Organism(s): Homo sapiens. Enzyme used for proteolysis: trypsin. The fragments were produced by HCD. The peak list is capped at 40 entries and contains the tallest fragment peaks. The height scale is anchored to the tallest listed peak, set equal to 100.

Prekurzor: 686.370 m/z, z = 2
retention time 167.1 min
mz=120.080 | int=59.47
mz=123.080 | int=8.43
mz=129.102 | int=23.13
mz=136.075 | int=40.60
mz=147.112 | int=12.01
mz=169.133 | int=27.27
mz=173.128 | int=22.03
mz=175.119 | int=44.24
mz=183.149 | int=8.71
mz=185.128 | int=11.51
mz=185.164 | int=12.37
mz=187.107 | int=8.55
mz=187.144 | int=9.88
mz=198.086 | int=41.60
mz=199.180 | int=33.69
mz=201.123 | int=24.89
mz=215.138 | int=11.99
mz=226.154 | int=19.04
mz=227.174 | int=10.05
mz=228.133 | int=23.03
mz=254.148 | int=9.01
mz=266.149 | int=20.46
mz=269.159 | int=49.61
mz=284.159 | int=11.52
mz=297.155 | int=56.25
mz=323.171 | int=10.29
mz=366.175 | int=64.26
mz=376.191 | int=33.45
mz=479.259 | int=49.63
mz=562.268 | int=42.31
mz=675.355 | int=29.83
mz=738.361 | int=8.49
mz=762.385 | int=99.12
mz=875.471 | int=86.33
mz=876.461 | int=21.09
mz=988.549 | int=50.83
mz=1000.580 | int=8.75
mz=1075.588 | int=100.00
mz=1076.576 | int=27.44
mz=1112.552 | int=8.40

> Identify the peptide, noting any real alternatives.
(carb)-GPVSLLSLWSNR (0.99)

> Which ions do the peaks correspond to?
  173.128 internal SL-CO
  175.119 y1
  187.107 internal VS
  198.086 b2
  199.180 internal LL-CO
  201.123 internal SL
  227.174 internal LL
  266.149 internal PVS-H2O
  269.159 a3
  284.159 internal PVS
  297.155 b3
  366.175 b4-H2O
  376.191 y3
  479.259 b5-H2O
  562.268 y4
  675.355 y5
  762.385 y6
  875.471 y7
  988.549 y8
  1075.588 y9

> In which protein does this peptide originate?
Integrator complex subunit 13 (INTS13, Q9NVM9), residues 649 to 660.

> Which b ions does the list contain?
b2 and b3.

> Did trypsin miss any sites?
Zero missed sites.